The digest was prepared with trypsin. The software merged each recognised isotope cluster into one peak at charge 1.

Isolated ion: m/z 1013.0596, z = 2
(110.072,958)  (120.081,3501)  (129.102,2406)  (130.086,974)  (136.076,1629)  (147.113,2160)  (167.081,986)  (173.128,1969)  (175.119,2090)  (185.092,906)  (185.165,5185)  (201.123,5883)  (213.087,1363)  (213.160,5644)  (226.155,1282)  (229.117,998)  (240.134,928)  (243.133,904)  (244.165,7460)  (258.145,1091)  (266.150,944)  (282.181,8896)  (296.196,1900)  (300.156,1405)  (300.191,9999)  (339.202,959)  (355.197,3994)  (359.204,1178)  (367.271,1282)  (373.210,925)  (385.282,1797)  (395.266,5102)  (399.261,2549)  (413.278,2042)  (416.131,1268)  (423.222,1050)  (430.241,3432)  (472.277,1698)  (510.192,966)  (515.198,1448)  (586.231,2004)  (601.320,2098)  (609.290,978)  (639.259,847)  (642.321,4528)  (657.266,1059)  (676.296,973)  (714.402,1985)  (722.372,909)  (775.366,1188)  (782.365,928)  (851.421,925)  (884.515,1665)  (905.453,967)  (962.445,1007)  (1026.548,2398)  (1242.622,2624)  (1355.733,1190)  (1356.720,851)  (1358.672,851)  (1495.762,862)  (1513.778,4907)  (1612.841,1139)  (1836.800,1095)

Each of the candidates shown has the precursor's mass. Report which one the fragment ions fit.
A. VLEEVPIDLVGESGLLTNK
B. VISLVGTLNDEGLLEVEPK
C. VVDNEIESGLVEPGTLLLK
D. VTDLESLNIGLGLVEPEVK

VISLVGTLNDEGLLEVEPK, listed as B.

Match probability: 0.99
Marked peaks:
y1-H2O	129.10
y1-NH3	130.09
y1	147.11
internal IS-CO	173.13
a2	185.17
internal IS	201.12
b2	213.16
y2-H2O	226.16
internal EV	229.12
internal VGT-H2O	240.13
internal LE	243.13
y2	244.17
internal VGT	258.15
b3-H2O	282.18
internal EGL	300.16
b3	300.19
y3-H2O	355.20
y3	373.21
a4	385.28
b4-H2O	395.27
b4	413.28
y4	472.28
y5	601.32
y6	714.40
y8	884.52
y11	1242.62
y14-H2O	1495.76
y14	1513.78
y15	1612.84